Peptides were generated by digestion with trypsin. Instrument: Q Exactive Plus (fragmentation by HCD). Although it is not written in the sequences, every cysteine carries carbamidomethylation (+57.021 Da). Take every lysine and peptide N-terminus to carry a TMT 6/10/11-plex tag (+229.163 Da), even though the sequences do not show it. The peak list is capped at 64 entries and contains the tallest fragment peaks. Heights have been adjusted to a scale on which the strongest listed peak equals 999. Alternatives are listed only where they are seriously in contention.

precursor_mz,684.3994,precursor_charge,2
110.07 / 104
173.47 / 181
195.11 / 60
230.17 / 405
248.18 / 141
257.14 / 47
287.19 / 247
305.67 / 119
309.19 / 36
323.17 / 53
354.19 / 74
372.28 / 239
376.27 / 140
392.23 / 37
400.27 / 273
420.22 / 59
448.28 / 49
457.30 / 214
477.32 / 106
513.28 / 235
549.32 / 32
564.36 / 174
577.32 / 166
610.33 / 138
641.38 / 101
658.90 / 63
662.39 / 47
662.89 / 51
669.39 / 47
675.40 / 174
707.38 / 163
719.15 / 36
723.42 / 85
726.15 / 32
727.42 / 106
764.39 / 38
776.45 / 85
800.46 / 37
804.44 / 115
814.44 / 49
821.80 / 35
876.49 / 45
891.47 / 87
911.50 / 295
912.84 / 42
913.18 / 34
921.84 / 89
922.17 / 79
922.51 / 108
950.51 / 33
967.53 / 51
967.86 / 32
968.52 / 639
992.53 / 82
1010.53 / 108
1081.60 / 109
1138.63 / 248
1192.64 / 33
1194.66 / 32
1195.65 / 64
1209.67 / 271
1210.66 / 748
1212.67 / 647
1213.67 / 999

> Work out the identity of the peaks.
intact tag 230.17 | b1 287.19 | a2 372.28 | y1 376.27 | b2 400.27 | b3 457.30 | y2 477.32 | y3 564.36 | b5 641.38 | p-H2O++ 675.40 | y4 727.42 | a6 776.45 | b6 804.44 | y5 814.44 | b7 891.47 | y6 911.50 | y7-H2O 950.51 | y7 968.52 | b8 992.53 | y8 1081.60

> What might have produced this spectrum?
1) GIGPSYSTK [99%]

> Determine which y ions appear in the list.
y1, y2, y3, y4, y5, y6, y7 and y8.

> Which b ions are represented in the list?
b1, b2, b3, b5, b6, b7 and b8.

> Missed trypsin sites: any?
Missed sites: 0.

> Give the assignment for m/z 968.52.
The annotation at m/z 968.52 is y7, which stands for the last 7 residues (GPSYSTK), charge 1+.